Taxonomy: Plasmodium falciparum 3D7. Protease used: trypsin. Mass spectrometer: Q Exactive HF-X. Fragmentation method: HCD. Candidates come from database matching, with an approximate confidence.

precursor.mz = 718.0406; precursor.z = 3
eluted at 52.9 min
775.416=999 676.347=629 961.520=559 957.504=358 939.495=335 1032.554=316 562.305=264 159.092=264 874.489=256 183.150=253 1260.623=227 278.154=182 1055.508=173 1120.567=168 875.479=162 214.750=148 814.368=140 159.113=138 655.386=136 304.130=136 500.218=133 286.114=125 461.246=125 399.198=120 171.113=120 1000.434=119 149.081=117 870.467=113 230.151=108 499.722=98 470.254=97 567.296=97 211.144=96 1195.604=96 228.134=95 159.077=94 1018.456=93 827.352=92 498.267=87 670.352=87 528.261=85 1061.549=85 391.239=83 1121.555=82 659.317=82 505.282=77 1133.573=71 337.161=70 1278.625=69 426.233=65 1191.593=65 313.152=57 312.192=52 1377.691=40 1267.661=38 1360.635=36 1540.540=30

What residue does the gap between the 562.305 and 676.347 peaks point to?
Here the gap is 114.042, a match for asparagine (N) with its residue mass of 114.043.

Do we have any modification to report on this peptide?
Modifications to report: none.

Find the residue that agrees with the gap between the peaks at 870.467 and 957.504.
That is a gap of 87.037, so it matches serine (S) (residue mass 87.032).

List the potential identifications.
KTPTNINTSYASVVNGNIMK
Assignment confidence: almost certain, 99%

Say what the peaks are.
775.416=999 [y7] 676.347=629 [y6] 961.520=559 [y9] 957.504=358 [b9] 939.495=335 [b9-18] 1032.554=316 [y10] 562.305=264 [y5] 159.092=264 [unassigned] 874.489=256 [y8] 183.150=253 [unassigned] 1260.623=227 [b12-18] 278.154=182 [y2] 1055.508=173 [unassigned] 1120.567=168 [b10] 875.479=162 [unassigned] 214.750=148 [unassigned] 814.368=140 [unassigned] 159.113=138 [unassigned] 655.386=136 [b6] 304.130=136 [unassigned] 500.218=133 [unassigned] 286.114=125 [int NGN] 461.246=125 [unassigned] 399.198=120 [int NGNI] 171.113=120 [unassigned] 1000.434=119 [unassigned] 149.081=117 [unassigned] 870.467=113 [b8] 230.151=108 [b2] 499.722=98 [unassigned] 470.254=97 [b9-18^2] 567.296=97 [unassigned] 211.144=96 [unassigned] 1195.604=96 [y11] 228.134=95 [int NI] 159.077=94 [int AS] 1018.456=93 [unassigned] 827.352=92 [unassigned] 498.267=87 [unassigned] 670.352=87 [unassigned] 528.261=85 [unassigned] 1061.549=85 [unassigned] 391.239=83 [y3] 1121.555=82 [unassigned] 659.317=82 [y6-17] 505.282=77 [y4] 1133.573=71 [unassigned] 337.161=70 [unassigned] 1278.625=69 [b12] 426.233=65 [int PTNI] 1191.593=65 [b11] 313.152=57 [int PTN] 312.192=52 [unassigned] 1377.691=40 [b13] 1267.661=38 [unassigned] 1360.635=36 [unassigned] 1540.540=30 [unassigned]

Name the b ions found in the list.
b2, b6, b8, b9, b10, b11, b12 and b13.